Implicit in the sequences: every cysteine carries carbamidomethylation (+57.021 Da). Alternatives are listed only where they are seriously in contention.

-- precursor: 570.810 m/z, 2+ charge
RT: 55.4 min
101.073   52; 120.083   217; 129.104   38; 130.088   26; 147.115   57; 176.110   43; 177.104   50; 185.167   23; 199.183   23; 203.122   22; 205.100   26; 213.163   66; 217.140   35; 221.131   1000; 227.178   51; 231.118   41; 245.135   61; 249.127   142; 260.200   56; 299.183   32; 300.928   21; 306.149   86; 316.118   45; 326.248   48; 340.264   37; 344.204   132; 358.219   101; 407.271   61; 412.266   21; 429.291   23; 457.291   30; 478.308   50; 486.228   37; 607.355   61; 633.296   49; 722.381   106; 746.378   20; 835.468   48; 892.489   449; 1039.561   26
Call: TFGLDEAFLK (confident, 99%)
Chemical formula: C54H81N11O16
Bond coverage: 9 of 9
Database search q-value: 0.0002
Observed mass: 1139.605 Da
Fragment ions:
* 147.12 = y1+
* 260.20 = y2+
* 407.27 = y3+
* 478.31 = y4+
* 607.36 = y5+
* 722.38 = y6+
* 835.47 = y7+
* 892.49 = y8+
* 1039.56 = y9+
* 249.13 = b2+
* 306.15 = b3+
* 129.10 = y1-H2O+
* 130.09 = y1-NH3+
* 231.12 = b2-H2O+
* 221.13 = a2+
* 177.10 = int FG-CO
* 205.10 = int FG
* 316.12 = int DEA
* 120.08 = Imm-F

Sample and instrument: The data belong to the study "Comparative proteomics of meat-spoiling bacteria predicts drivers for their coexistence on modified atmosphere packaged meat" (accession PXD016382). Conditions of this sample: material: bacterial cells; medium: meat simulation medium; time: exponential growth phase. Protease: trypsin. Run on Q Exactive HF-X, fragmented with HCD.